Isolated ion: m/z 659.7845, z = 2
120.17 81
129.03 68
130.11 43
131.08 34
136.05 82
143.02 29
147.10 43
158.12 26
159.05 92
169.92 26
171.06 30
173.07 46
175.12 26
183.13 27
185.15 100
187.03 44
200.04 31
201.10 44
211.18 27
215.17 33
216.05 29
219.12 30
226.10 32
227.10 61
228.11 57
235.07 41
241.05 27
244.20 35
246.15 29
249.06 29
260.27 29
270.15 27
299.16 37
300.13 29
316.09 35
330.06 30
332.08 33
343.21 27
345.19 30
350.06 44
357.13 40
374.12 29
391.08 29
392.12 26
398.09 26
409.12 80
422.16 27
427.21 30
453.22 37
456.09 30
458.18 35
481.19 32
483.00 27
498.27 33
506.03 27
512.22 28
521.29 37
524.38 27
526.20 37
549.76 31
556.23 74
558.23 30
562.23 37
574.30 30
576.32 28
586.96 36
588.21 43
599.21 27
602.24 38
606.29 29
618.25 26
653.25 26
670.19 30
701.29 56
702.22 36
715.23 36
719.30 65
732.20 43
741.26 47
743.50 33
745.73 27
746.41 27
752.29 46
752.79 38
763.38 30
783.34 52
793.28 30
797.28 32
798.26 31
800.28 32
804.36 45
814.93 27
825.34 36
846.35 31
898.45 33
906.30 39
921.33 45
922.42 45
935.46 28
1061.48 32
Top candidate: DAFSDLNFM(ox)DK
Reliability: confident, 99%
Modified residues: oxidation on M9; Molecular formula: C57H83N13O21S; Calculated monoisotopic mass: 1317.5547 Da; Bonds covered: 8 of 10; Protein match: Methionine synthase (Tery_1073, Q116Y2); Residues: 838-848
Fragment ions:
- 159.05: a2+
- 120.17: F immonium
- 409.12: y3+
- 556.23: y4+
- 129.03: y1-H2O+
- 783.34: y6+
- 187.03: b2+
- 147.10: y1+
- 602.24: y10++
- 316.09: b3-H2O+
- 898.45: y7+
- 763.38: b7+
- 670.19: y5+
- 653.25: y5-NH3+

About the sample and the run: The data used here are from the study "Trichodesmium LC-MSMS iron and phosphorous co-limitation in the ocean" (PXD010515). The specimen is from Trichodesmium erythraeum IMS101. The sample: strain: IMS101. enzyme=trypsin. Instrument: Orbitrap Fusion. Expect fragment mass errors of up to 0.5 m/z.